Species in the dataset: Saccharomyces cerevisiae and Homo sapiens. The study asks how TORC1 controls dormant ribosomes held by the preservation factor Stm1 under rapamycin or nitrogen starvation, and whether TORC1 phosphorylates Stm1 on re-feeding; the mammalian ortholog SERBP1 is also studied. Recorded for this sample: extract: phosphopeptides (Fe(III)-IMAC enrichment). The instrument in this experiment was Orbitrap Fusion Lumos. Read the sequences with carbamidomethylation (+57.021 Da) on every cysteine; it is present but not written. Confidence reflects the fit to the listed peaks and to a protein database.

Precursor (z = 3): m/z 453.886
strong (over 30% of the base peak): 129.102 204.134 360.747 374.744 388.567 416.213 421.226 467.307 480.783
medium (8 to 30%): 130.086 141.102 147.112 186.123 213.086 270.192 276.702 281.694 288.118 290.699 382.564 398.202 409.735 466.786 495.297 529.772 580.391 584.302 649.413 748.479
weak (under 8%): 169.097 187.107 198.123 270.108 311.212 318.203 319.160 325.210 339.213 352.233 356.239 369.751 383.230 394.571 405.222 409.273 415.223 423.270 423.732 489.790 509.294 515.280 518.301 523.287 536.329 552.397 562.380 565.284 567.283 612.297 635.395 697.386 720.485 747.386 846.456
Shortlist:
- RLS(+79.97)KIS(+79.97)VPDGK | 99%
Modifications: phosphorylation on S3 and phosphorylation on S6
Monoisotopic mass: 1358.6360 Da
Share of listed intensity explained: 50%
Backbone bonds with an ion: 7 of 10
Residues whose order the peaks leave open: R1-L2, S3-K4, I5-S6
Identified fragments:
- y1-H2O, 129.102
- y1-NH3, 130.086
- y1, 147.112
- y2-H2O, 186.123
- y2-NH3, 187.107
- y2, 204.134
- internal PD, 213.086
- internal PDG, 270.108
- b2, 270.192
- b5-H3PO4(2+), 290.699
- y3, 319.160
- b3-H3PO4, 339.213
- y4-H2O, 398.202
- y4, 416.213
- precursor-H3PO4(3+), 421.226
- b7-H3PO4(2+), 423.732
- b4-H3PO4, 467.307
- y5, 515.280
- b9-H3PO4(2+), 529.772
- b4, 565.284
- b5-H3PO4, 580.391
- y6-H3PO4, 584.302
- y7-H3PO4, 697.386
- b6-H3PO4, 747.386
- b7-H3PO4, 846.456